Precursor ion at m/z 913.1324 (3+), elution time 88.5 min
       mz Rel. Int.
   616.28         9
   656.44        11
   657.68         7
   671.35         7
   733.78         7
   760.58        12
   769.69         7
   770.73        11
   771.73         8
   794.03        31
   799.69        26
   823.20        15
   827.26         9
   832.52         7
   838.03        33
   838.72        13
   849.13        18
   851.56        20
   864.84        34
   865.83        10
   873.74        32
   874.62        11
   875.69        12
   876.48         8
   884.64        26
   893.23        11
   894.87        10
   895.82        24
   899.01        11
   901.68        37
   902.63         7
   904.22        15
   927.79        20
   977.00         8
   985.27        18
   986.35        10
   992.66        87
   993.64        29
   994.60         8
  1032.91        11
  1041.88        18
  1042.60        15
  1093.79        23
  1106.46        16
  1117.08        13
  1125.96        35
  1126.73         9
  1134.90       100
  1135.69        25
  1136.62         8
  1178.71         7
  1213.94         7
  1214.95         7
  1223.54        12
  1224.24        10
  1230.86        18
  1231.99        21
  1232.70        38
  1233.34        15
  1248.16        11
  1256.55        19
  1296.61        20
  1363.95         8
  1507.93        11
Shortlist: {"LLDKGEIDANYFQHTPYLNTEKK": "almost certain"}
Modified residues: none; Bond coverage: 11 of 22; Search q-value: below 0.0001; Species: Staphylococcus aureus; Observed mass: 2736.375 Da; Stretches of unproven order: D3-K4, A9-Q13, P16-N19, T20-K22
Peaks accounted for: 992.66 y8 | 1093.79 y9 | 1230.86 y10 | 927.79 y15 2+ | 985.27 y16 2+ | 1041.88 y17 2+ | 1106.46 y18 2+ | 1134.90 y19 2+ | 1256.55 y21 2+ | 838.03 y21 3+ | 656.44 b6 | 769.69 b7 | 884.64 b8 | 1507.93 b13 | 823.20 b14 2+ | 873.74 b15 2+ | 1117.08 b19 2+ | 1296.61 b22 2+ | 864.84 b22 3+ or b15-H2O 2+ | 993.64 y8 isotope

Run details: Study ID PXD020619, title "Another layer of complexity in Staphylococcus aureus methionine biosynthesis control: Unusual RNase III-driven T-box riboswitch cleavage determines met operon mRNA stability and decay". Biological source: Staphylococcus aureus subsp. aureus str. Newman. Cleaved with trypsin. Fragment ions were generated by CID. Low-resolution MS/MS; allow 0.5 m/z on fragment masses.